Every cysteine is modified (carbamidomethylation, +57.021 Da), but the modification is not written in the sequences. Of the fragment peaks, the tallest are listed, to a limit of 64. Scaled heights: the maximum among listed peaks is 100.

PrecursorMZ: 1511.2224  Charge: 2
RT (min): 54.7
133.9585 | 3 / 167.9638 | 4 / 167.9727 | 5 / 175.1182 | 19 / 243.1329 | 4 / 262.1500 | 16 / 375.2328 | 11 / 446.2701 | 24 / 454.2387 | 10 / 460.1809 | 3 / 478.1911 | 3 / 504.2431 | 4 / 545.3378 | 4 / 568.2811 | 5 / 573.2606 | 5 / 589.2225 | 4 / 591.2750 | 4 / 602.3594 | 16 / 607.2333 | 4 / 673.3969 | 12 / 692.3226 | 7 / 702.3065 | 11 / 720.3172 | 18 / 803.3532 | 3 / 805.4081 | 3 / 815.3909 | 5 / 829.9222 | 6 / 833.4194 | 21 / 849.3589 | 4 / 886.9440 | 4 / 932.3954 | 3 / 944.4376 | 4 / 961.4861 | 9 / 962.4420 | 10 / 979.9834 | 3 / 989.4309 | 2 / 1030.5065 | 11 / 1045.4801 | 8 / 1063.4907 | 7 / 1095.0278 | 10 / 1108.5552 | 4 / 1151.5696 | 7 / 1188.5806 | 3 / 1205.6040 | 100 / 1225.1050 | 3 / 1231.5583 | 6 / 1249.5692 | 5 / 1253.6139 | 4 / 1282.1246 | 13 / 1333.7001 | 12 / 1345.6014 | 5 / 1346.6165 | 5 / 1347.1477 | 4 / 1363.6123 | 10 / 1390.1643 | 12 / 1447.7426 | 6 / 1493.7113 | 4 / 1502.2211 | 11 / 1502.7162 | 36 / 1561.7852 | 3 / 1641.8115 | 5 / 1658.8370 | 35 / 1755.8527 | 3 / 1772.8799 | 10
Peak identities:
| m/z | ion |
|---|---|
| 175.12 | y1 |
| 243.13 | b2 |
| 262.15 | y2 |
| 375.23 | y3 |
| 446.27 | y4 |
| 454.24 | internal-PNNK |
| 545.34 | y5 |
| 602.36 | y6 |
| 673.40 | y7 |
| 692.32 | a7 |
| 702.31 | b7-H2O |
| 720.32 | b7 |
| 815.39 | b8-H2O |
| 829.92 | y15(2+) |
| 886.94 | y16(2+) |
| 944.44 | b9-H2O |
| 961.49 | y9 |
| 962.44 | b9 |
| 979.98 | y17(2+) |
| 1030.51 | y18(2+) |
| 1045.48 | b10-H2O |
| 1063.49 | b10 |
| 1108.56 | y10 |
| 1151.57 | y20(2+) |
| 1188.58 | y11-NH3 |
| 1205.60 | y11 |
| 1225.11 | y21(2+) |
| 1231.56 | b11-H2O |
| 1249.57 | b11 |
| 1253.61 | y22(2+) |
| 1282.12 | y23(2+) |
| 1333.70 | y12 |
| 1345.60 | b12-H2O |
| 1346.62 | b12-H2O M+1 |
| 1363.61 | b12 |
| 1390.16 | y25(2+) |
| 1447.74 | y13 |
| 1502.22 | precursor-H2O(2+) |
| 1502.72 | precursor-NH3(2+) |
| 1561.79 | y14 |
| 1641.81 | y15-NH3 |
| 1658.84 | y15 |
| 1755.85 | y16-NH3 |
| 1772.88 | y16 |
Top hit: IESEGGFIETWNPNNKPFQCAGVALSR
Confidence: confident, 99%
Modifications: only the fixed ones
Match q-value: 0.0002
Residues whose order the peaks leave open: I1-E2, S3-E4, I8-E9, Q19-C20

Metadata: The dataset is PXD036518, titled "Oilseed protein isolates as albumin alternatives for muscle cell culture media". Recorded for this sample: organism: Glycine max; material: soybean protein isolate; extract: alkaline extraction, acid precipitation, soluble at pH 7.2, ultrafiltration 3 kDa. The digest was prepared with trypsin. Acquisition details: instrument Orbitrap Exploris 480, fragmentation HCD.